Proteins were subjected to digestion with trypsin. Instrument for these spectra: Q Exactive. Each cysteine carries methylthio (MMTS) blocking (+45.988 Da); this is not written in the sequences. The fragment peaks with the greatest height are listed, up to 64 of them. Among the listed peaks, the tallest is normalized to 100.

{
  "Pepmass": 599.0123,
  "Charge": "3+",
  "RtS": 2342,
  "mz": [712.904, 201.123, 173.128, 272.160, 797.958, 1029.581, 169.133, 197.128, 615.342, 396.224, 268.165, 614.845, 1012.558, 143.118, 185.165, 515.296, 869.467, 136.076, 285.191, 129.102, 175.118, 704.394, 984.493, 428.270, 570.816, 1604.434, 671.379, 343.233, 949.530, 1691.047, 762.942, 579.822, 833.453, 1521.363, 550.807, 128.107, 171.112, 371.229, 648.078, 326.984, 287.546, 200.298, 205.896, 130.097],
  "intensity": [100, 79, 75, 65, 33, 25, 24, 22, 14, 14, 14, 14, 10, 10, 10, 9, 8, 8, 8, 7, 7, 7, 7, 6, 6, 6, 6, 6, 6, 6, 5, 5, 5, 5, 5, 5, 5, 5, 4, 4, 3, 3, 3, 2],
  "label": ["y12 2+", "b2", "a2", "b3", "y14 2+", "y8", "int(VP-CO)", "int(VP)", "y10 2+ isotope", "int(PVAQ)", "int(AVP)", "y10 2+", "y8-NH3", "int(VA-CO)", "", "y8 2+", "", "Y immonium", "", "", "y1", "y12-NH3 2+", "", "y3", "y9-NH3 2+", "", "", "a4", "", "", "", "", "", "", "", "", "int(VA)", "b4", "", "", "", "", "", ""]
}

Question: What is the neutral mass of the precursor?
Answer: Computed: 1794.015 Da. Method: (m/z − 1.00728) × 3.

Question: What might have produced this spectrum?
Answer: TVAVPVAQPVYIERPR, 99%